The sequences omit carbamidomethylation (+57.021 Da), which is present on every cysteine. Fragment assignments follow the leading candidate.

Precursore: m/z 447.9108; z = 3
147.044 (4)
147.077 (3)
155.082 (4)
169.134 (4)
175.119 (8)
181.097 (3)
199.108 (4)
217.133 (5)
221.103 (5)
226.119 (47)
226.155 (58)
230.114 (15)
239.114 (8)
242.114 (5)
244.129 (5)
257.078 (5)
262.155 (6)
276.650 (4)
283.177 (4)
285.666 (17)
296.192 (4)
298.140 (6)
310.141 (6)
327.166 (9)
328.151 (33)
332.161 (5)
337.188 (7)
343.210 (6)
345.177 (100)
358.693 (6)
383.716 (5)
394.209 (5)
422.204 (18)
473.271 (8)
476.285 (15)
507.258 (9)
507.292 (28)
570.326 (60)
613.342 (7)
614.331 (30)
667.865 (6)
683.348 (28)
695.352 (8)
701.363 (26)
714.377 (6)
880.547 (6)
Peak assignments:
y3	345.177
y4	473.271
y5	570.326
y5^2	285.666
b3	242.114
b6	614.331
b7	701.363
y2-18	230.114
y3-18	327.166
y3-17	328.151
b7-18	683.348
GP internal	155.082
PQ internal	226.119
PK internal	226.155
GPK internal	283.177
PFS internal	332.161
Top hit: SGPKPFSAPKPQT (almost certain)
Mods: none
Bond coverage: 6 of 12
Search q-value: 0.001
Source protein: Adenylyl cyclase-associated protein 1 (Cap1, P40124)
Protein positions: 294-306

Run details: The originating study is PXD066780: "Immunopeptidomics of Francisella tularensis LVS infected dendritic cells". Enzyme field: none; sample not digested. Measured on Q Exactive.